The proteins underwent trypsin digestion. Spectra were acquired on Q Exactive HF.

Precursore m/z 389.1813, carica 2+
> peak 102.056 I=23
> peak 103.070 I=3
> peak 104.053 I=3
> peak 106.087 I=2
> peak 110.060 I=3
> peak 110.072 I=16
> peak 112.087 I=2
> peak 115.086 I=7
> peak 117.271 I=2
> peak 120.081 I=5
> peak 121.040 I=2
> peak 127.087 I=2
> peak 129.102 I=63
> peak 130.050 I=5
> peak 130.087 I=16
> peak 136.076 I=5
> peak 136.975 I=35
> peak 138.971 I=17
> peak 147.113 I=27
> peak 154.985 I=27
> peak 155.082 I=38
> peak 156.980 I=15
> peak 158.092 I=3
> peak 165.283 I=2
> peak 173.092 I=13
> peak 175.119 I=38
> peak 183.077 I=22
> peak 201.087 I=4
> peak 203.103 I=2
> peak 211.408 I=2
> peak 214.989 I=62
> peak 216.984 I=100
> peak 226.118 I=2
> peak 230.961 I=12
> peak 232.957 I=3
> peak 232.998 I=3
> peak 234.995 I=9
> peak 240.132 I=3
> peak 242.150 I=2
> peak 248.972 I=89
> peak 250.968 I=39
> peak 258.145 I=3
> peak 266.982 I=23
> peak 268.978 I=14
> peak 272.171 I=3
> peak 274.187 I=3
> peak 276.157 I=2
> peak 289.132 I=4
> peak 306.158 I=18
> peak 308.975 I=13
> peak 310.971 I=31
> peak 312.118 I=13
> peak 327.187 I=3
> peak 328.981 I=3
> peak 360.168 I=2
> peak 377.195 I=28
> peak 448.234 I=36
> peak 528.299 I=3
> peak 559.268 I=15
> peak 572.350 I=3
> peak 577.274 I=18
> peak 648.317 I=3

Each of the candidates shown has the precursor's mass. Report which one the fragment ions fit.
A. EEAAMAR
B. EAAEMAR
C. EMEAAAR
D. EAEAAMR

Choose D, EAEAAMR. Ion matches (b and y): 4 for A, 5 for B, 2 for C and 7 for D.

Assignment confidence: 0.99
Explained peaks: y1 +R 175.12 | y2 +M 306.16 | y3 +A 377.20 | y4 +A 448.23 | y5 +E 577.27 | y6 +A 648.32 | b2 +EA 201.09 | y1-NH3 158.09 | y2-NH3 289.13 | y3-NH3 360.17 | y5-H2O 559.27 | b2-H2O 183.08 | b3-H2O 312.12 | a1 102.06 | a2 173.09 | imm(M) 104.05 | imm(R-NH3) 112.09